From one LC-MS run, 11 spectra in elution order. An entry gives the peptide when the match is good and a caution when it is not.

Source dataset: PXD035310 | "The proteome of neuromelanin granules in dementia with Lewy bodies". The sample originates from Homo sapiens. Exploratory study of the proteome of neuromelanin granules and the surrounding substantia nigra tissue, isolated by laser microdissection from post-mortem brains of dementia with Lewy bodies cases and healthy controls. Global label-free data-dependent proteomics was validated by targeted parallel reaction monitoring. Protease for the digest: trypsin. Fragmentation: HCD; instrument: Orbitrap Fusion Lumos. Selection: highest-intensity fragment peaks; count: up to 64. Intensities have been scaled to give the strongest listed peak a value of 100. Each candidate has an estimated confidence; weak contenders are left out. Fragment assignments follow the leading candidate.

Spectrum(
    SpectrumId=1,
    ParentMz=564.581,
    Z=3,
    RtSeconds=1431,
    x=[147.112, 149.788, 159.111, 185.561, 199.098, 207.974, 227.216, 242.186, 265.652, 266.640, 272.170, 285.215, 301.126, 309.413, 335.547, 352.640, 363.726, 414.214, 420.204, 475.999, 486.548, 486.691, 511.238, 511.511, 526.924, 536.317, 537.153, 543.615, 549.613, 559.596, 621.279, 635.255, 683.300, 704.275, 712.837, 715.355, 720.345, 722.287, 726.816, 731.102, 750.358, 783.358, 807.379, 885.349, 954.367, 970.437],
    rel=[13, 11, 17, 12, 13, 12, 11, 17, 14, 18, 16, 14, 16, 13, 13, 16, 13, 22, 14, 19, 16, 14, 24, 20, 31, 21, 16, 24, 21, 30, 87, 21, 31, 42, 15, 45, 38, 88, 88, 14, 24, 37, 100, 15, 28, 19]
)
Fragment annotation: 147.11 -> y(1)+ +K, 420.20 -> y(3)+ +SE[Carbamidomethyl], 621.28 -> y(5)+ +SN, 720.35 -> y(6)+ +V, 807.38 -> y(7)+ +S, 970.44 -> y(8)+ +Y, 301.13 -> b(2)+ +HY, 635.26 -> b(5)+ +GYN, 722.29 -> b(6)+ +S, 885.35 -> b(7)+ +Y, 486.69 -> b(8)++ +S, 704.28 -> b(6)-H2O+, 352.64 -> b(6)-H2O++, 954.37 -> b(8)-H2O+
Possible sequences:
* HYGYNSYSVSNSE[Carbamidomethyl]K	70%
* other	30%
Precursor neutral mass: 1690.721 Da

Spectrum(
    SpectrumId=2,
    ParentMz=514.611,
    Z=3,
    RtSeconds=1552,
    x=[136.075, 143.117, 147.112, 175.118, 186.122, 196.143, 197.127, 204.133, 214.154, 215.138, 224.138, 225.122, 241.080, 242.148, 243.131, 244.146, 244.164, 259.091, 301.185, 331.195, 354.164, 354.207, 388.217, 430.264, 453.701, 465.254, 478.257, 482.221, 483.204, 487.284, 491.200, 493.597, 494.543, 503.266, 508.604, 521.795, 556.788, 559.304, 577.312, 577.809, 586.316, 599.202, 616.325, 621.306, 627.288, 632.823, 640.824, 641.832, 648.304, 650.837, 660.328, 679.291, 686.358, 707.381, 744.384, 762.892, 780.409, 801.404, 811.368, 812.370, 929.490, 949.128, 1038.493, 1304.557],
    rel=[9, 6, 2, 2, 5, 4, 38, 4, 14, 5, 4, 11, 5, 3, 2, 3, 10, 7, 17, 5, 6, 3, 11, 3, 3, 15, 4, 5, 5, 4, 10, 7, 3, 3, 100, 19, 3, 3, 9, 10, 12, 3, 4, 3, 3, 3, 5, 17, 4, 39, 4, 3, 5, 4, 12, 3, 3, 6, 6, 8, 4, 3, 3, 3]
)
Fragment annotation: -
Possible sequences: no peptide assigned
Precursor neutral mass: 1540.811 Da

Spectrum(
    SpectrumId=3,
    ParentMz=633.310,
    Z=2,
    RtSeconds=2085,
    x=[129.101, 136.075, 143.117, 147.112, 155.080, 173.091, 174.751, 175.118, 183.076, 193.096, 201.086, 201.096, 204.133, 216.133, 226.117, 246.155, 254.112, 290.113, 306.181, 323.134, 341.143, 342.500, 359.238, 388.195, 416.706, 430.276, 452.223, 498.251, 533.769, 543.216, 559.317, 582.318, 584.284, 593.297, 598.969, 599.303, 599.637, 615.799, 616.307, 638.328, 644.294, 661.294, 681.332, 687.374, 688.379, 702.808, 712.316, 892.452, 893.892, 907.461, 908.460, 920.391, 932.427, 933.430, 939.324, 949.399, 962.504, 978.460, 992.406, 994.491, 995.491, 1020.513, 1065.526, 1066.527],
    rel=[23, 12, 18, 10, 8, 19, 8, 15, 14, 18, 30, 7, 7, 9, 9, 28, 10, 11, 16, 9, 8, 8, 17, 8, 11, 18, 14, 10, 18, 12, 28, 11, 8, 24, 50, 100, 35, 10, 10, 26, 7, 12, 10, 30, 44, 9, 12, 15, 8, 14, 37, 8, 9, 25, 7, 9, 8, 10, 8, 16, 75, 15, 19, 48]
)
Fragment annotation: -
Possible sequences: not identified
Precursor neutral mass: 1264.605 Da

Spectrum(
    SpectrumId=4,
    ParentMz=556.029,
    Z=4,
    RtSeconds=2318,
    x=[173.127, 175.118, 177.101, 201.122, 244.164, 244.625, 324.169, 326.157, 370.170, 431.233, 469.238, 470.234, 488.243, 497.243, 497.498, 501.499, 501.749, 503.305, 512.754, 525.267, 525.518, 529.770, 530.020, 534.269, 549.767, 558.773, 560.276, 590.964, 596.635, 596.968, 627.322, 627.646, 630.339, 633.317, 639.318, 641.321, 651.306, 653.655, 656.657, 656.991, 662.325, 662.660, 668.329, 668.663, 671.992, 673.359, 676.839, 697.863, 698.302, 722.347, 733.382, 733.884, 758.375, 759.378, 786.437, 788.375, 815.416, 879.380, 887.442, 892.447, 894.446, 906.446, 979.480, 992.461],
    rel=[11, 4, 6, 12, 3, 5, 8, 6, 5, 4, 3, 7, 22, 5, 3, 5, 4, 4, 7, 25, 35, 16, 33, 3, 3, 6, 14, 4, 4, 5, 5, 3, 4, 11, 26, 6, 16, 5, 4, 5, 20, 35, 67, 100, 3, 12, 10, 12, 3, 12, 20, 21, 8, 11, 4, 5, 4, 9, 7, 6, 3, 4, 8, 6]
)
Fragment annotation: -
Possible sequences: not identified
Precursor neutral mass: 2220.087 Da

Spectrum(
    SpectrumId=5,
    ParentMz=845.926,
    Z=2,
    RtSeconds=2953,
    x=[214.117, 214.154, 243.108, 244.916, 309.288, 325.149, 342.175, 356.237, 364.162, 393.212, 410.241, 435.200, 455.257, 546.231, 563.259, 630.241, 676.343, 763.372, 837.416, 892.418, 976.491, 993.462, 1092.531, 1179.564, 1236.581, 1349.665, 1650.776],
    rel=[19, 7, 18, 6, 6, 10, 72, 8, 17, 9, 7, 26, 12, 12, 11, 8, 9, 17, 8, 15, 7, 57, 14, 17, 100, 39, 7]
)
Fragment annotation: -
Possible sequences: unidentified
Precursor neutral mass: 1689.837 Da

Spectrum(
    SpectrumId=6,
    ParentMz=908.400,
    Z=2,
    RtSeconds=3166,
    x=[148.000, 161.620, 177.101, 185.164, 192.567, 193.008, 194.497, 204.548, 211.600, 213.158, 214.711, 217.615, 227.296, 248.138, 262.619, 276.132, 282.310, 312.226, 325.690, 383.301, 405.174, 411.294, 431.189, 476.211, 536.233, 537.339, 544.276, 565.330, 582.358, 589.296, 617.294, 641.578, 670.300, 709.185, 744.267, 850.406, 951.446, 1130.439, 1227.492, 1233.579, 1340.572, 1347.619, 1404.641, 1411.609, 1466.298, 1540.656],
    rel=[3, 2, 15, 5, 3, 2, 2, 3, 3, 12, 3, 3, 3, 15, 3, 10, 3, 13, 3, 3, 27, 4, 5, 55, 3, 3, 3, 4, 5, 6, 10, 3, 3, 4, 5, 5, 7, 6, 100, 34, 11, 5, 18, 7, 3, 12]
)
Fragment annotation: 670.30 -> y(6)+, 1130.44 -> y(10)+, 1227.49 -> y(11)+ +P, 1340.57 -> y(12)+ +L, 1411.61 -> y(13)+ +A, 1540.66 -> y(14)+ +E, 276.13 -> b(2)+ +[Carbamidomethyl]-FA, 405.17 -> b(3)+ +E, 476.21 -> b(4)+ +A, 589.30 -> b(5)+ +L, 177.10 -> a(1)+, 248.14 -> a(2)+
Possible sequences:
* [Carbamidomethyl]-FAEALPSDEEGESYSK	40%
* other	60%
Precursor neutral mass: 1814.785 Da

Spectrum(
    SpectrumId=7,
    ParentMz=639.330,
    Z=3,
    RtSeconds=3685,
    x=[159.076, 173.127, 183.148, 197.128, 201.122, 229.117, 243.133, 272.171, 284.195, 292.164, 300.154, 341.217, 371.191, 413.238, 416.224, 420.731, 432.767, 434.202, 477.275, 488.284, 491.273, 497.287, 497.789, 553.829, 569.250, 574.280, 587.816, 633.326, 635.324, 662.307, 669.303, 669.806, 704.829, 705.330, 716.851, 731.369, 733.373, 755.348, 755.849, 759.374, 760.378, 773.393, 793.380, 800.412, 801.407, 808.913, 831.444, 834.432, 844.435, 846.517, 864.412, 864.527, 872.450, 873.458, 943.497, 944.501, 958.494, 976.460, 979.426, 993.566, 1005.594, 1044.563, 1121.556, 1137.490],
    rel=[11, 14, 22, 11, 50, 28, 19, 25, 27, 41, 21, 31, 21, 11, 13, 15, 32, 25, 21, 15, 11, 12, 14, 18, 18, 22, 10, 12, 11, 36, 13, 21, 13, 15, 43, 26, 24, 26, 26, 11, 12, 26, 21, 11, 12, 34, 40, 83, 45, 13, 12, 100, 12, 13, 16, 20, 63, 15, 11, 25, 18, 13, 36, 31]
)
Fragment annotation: 662.31 -> y(6)+, 976.46 -> y(9)+ +NSL, 716.85 -> y(13)++, 773.39 -> y(14)++ +L, 808.91 -> y(15)++ +A, 844.44 -> y(16)++ +A, 229.12 -> b(2)+ +DL, 300.15 -> b(3)+ +A, 371.19 -> b(4)+ +A, 201.12 -> a(2)+, 633.33 -> prec-H2O+++
Possible sequences:
* DLAALGDK[Carbamidomethyl]VNSLGETAER	20%
* DLAALGD[Carbamidomethyl]KVNSLGETAER	20%
* other	60%
Localization is not certain.
Precursor neutral mass: 1914.968 Da

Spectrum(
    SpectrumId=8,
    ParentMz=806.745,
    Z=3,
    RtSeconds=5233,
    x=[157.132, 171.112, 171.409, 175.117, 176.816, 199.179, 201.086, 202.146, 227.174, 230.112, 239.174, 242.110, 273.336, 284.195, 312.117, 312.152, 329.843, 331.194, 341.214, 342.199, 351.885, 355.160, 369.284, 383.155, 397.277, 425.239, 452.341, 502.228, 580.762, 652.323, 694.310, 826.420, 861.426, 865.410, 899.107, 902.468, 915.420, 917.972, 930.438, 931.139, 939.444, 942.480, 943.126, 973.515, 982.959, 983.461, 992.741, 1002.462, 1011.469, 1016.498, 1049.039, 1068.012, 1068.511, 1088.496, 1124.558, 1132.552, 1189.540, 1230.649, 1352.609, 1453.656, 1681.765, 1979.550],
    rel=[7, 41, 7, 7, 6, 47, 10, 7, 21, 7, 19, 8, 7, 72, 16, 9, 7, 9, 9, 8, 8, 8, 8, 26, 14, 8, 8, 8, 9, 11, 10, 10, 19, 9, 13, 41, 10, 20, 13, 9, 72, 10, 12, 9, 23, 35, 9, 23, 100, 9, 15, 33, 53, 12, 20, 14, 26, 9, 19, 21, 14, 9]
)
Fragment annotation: 331.19 -> y(3)+ +SPK, 1088.50 -> y(9)+, 1189.54 -> y(10)+ +T, 1352.61 -> y(11)+ +Y, 1453.66 -> y(12)+ +T, 1681.77 -> y(14)+ +DL, 939.44 -> y(16)++ +PV, 982.96 -> y(17)++ +S, 1011.47 -> y(18)++ +G, 1068.01 -> y(19)++ +I, 1124.56 -> y(20)++ +L, 171.11 -> b(2)+ +VA, 284.20 -> b(3)+ +L, 397.28 -> b(4)+ +I, 930.44 -> y(16)-H2O++, 1002.46 -> y(18)-H2O++, 369.28 -> a(4)+, 199.18 -> int(LI-CO), 227.17 -> int(LI), 242.11 -> int(GSP), 312.15 -> int(PVD), 425.24 -> int(PVDL), 983.46 -> y(17)++ 13C, 1068.51 -> y(19)++ 13C
Possible sequences:
* VALIGSPVDLTYTYDH[Carbamidomethyl]LGDSPK	45%
* VALIGSPVDLTYTYDHLGD[Carbamidomethyl]SPK	15%
* VALIGSPVDLTYTYD[Carbamidomethyl]HLGDSPK	15%
* other	25%
Localization is not certain.
Precursor neutral mass: 2417.213 Da

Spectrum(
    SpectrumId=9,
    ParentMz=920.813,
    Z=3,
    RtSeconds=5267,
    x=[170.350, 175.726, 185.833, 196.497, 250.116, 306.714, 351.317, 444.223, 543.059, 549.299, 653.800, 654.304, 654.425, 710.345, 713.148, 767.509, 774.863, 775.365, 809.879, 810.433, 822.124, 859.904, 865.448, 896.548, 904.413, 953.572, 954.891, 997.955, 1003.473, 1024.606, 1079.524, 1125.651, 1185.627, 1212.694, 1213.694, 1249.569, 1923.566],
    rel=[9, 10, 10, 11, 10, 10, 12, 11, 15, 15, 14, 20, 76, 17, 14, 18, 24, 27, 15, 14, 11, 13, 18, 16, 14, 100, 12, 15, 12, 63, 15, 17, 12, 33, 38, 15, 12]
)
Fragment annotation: 654.43 -> y(6)+, 767.51 -> y(7)+ +I, 896.55 -> y(8)+ +E, 953.57 -> y(9)+ +G, 1024.61 -> y(10)+ +A, 1125.65 -> y(11)+ +T, 1212.69 -> y(12)+ +S, 1249.57 -> b(10)+, 653.80 -> b(11)++ +G, 710.35 -> b(12)++ +L, 774.86 -> b(13)++ +E, 904.41 -> b(16)++ +STA, 859.90 -> b(15)-H2O++, 654.30 -> b(11)++ 13C, 775.37 -> b(13)++ 13C, 1213.69 -> y(12)+ 13C
Possible sequences:
* [Carbamidomethyl]-KTFSHELSDFGLESTAGEIPVVAIR	30%
* other	70%
Precursor neutral mass: 2759.417 Da

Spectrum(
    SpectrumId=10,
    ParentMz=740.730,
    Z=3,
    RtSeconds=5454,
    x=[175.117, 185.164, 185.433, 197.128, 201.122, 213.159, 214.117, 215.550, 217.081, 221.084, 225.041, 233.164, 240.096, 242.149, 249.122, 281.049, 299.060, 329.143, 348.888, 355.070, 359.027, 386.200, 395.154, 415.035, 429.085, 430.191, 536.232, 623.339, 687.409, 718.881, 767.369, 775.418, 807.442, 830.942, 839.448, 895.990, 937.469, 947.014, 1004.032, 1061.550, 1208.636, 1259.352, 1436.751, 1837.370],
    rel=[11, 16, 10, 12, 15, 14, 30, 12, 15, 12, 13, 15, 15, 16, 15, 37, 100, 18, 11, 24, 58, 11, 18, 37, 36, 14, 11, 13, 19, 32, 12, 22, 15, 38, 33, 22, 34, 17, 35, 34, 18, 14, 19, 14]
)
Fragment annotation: 623.34 -> y(5)+, 1208.64 -> y(10)+, 1436.75 -> y(12)+ +DL, 718.88 -> y(12)++, 775.42 -> y(13)++ +I, 839.45 -> y(14)++ +Q, 895.99 -> y(15)++ +I, 1004.03 -> y(17)++ +DT, 214.12 -> b(2)+ +VN, 329.14 -> b(3)+ +D, 430.19 -> b(4)+ +T, 830.94 -> y(14)-NH3++
Possible sequences:
* VNDTIQIDLETGK[Carbamidomethyl]ITDFIK	20%
* VNDTIQIDLE[Carbamidomethyl]TGKITDFIK	15%
* other	65%
Localization is not certain.
Precursor neutral mass: 2219.168 Da

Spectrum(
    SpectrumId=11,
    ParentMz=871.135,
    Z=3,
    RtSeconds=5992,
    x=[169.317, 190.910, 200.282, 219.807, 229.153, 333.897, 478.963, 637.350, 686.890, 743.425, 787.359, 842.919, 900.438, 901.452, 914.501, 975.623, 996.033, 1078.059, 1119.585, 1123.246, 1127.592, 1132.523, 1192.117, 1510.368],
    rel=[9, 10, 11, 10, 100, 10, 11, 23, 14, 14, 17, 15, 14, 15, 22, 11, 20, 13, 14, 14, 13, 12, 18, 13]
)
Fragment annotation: 229.15 -> y(2)+ +PL, 637.35 -> b(13)++, 686.89 -> b(14)++ +V, 743.43 -> b(15)++ +L, 914.50 -> b(18)++ +LDN, 996.03 -> b(19)++ +Y, 1192.12 -> b(22)++ +YTQ, 1119.59 -> b(21)-NH3++
Possible sequences:
* IRTPHLDALAAGGVLLDNYYTQPL	90%
PTMs: none | Intensity explained: 53% | Cleavages seen: 6 of 23 | Precursor neutral mass: 2610.383 Da | Order not fixed by the main ion series: I1-G13, L16-N18, Y20-Q22, P23-L24